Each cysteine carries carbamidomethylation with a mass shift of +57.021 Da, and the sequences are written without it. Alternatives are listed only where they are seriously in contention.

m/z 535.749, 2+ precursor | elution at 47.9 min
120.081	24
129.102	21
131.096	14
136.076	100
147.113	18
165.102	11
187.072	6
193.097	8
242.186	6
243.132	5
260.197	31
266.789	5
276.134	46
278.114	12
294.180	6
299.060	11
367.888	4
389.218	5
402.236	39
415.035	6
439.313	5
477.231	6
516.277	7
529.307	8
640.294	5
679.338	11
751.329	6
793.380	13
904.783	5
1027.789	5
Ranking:
  GGYNYNPGTK	99%
Modified residues: none; Monoisotopic mass: 1069.4829 Da; Bond coverage: 5 of 9; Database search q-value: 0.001; From protein: Uncharacterized protein (LOC112293464, A9U0G9); Residues: 98-107; Organism: Physcomitrium patens; Residues the ladder does not order: G1-Y3, P7-T9
Annotated peaks:
120.081	24 <unassigned>
129.102	21 <y1-H2O>
131.096	14 <unassigned>
136.076	100 <imm Y>
147.113	18 <y1>
165.102	11 <unassigned>
187.072	6 <unassigned>
193.097	8 <unassigned>
242.186	6 <unassigned>
243.132	5 <unassigned>
260.197	31 <unassigned>
266.789	5 <unassigned>
276.134	46 <unassigned>
278.114	12 <b3>
294.180	6 <unassigned>
299.060	11 <unassigned>
367.888	4 <unassigned>
389.218	5 <unassigned>
402.236	39 <y4>
415.035	6 <unassigned>
439.313	5 <unassigned>
477.231	6 <unassigned>
516.277	7 <y5>
529.307	8 <unassigned>
640.294	5 <unassigned>
679.338	11 <y6>
751.329	6 <unassigned>
793.380	13 <y7>
904.783	5 <unassigned>
1027.789	5 <unassigned>

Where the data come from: The sample originates from Physcomitrium patens. Conditions of this sample: material: protonema; treatment: low light; mixed genotypes: wild type background (plastid roGFP2 sensor line) and gr1 knockout. Digest: trypsin. MS/MS on Q Exactive, fragmentation by HCD.